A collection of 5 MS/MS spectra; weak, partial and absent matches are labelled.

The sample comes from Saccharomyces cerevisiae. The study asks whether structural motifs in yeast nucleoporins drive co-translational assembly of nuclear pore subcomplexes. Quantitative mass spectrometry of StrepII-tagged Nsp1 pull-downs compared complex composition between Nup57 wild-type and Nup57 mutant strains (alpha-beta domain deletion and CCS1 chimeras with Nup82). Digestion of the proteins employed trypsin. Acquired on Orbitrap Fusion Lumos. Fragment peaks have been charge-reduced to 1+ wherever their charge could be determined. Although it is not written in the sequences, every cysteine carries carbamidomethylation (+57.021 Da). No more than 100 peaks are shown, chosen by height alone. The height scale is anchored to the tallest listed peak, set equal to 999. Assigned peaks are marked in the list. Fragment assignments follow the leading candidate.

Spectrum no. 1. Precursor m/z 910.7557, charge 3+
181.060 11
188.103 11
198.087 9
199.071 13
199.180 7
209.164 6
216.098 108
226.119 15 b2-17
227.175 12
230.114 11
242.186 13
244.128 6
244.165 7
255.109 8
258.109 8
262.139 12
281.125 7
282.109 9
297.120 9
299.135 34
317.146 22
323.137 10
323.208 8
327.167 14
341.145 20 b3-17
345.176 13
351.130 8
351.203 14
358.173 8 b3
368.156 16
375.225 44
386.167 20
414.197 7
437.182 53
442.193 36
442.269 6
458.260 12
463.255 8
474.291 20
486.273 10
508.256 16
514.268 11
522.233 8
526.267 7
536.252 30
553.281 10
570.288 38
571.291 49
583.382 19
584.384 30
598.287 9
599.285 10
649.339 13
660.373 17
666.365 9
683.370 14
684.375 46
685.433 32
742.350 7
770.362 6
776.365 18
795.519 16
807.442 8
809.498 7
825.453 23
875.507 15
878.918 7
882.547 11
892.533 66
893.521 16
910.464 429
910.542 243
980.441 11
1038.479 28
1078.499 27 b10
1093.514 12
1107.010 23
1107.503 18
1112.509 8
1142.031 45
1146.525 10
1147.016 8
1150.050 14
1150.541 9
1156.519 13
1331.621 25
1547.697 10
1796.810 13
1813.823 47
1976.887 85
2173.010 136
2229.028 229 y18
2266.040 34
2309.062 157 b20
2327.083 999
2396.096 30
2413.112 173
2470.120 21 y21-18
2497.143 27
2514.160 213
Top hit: NKDGSTAQFEEDEEVKEVSWFQK
Match confidence: 60%

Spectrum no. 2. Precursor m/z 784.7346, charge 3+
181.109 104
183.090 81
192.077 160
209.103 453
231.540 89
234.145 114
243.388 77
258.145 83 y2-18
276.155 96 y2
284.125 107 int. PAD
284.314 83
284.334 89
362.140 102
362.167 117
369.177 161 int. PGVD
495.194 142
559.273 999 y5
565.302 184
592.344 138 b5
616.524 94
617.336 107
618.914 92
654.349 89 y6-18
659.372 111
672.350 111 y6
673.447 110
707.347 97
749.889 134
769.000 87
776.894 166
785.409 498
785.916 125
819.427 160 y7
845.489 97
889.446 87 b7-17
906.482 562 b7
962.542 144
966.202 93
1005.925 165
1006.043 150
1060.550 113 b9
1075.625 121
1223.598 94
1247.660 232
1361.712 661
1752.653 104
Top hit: VLELHWQPGVDSATFIPADEK
Match confidence: 90%
Modified residues: none | Organism: Saccharomyces cerevisiae | Order not shown by the fragments: V1-H5, W6-Q7, P8-G9, V10-T14, P17-D19, E20-K21

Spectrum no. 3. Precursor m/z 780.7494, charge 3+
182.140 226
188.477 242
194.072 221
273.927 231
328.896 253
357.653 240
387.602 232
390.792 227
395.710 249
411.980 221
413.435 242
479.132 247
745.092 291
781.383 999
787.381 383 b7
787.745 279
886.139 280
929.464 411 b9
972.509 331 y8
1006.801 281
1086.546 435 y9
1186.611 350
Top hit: (+42.01)-SASKEEIAALIVNYFSSIVEK
Match confidence: 60%

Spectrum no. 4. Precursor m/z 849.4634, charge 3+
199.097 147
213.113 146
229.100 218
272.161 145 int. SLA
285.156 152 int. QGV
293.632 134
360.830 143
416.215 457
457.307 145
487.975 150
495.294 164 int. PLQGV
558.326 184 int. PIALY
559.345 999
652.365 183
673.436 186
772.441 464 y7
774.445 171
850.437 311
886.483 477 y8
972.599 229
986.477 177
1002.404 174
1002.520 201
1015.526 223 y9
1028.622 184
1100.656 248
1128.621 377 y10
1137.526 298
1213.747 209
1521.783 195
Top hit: VPIALYVSLAPMYLENPLQGVMK
Match confidence: 60%

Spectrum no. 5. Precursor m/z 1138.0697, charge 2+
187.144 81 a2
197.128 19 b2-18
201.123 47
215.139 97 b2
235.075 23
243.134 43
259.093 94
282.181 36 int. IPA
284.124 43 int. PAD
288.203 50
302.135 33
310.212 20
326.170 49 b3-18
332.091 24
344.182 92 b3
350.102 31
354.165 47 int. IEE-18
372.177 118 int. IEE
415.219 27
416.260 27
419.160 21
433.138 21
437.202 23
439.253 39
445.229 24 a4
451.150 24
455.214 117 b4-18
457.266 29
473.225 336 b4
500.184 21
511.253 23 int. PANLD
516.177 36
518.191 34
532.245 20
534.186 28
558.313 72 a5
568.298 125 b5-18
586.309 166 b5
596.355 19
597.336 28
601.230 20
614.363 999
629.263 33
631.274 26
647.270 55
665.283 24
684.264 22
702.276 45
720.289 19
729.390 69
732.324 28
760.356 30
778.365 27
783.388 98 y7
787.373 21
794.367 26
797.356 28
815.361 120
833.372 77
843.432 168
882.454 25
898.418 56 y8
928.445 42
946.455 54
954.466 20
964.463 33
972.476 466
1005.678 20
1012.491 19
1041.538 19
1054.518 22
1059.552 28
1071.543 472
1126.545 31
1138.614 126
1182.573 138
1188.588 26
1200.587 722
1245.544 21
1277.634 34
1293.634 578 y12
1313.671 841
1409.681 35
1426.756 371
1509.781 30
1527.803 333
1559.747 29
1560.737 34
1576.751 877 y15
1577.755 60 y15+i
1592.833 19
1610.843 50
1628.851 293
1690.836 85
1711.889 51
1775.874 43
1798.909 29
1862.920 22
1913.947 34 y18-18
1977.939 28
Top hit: TIEEIIPADPANLDSSEFSVK
Match confidence: 90%
Modified residues: none | Organism: Saccharomyces cerevisiae | Order not shown by the fragments: T1-I2, P7-D9, P10-L13, S15-K21